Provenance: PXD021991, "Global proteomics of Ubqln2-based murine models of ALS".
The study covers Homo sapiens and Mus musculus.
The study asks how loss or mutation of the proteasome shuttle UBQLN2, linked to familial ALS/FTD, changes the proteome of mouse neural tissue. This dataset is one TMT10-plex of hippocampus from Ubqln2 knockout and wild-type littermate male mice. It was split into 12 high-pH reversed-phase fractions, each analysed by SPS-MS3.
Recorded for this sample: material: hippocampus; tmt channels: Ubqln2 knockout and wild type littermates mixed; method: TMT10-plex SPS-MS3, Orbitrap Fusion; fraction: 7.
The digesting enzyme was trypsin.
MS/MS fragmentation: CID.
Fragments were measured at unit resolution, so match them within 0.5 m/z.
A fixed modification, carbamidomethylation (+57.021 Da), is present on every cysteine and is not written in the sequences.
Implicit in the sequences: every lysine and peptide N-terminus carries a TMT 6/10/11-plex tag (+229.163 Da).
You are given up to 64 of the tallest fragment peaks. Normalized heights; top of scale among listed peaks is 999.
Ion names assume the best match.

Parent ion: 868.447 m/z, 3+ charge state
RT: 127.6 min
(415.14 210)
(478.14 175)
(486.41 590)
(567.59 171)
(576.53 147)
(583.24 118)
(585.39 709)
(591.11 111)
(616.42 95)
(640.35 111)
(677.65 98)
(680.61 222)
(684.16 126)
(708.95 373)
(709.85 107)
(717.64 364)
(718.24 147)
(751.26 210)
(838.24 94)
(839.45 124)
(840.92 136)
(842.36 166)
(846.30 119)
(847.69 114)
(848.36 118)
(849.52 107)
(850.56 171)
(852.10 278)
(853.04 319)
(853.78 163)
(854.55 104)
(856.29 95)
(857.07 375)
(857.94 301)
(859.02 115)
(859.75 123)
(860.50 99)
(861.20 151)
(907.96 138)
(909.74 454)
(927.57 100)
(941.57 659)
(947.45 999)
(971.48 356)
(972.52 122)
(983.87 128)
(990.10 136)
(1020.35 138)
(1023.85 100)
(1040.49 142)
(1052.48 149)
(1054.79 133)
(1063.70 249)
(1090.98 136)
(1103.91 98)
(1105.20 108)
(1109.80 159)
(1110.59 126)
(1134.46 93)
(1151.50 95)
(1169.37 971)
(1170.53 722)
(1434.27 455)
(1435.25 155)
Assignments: 478.14 = y4, 591.11 = y5 +I, 971.48 = y8 +PPW, 486.41 = y8(2+), 1169.37 = y10 +PT, 585.39 = y10(2+), 677.65 = y12(2+) +GQ, 848.36 = y16(2+), 415.14 = b2 +GQ, 751.26 = b6, 1134.46 = b11, 717.64 = b14(2+) +DGQ, 1151.50 = y10-H2O, 616.42 = b12-H2O(2+), 708.95 = b14-H2O(2+), 1105.20 = b21-H2O(2+), 856.29 = y7-H2O or b17-H2O(2+), 1063.70 = b20(2+) or b10, 972.52 = y8 isotope, 1170.53 = y10 isotope
Match: GQPPAATGPGADGQPTPPWITMAR
Match confidence: 99%
Modifications: only the fixed ones
Elemental formula: C112[13C]4H180N31[15N]O34S
Organism: Mus musculus
Order not fixed by the main ion series: G1-Q2, P3-A6, T7-G8, P9-A11, G13-Q14, P15-T16, P17-W19, T21-R24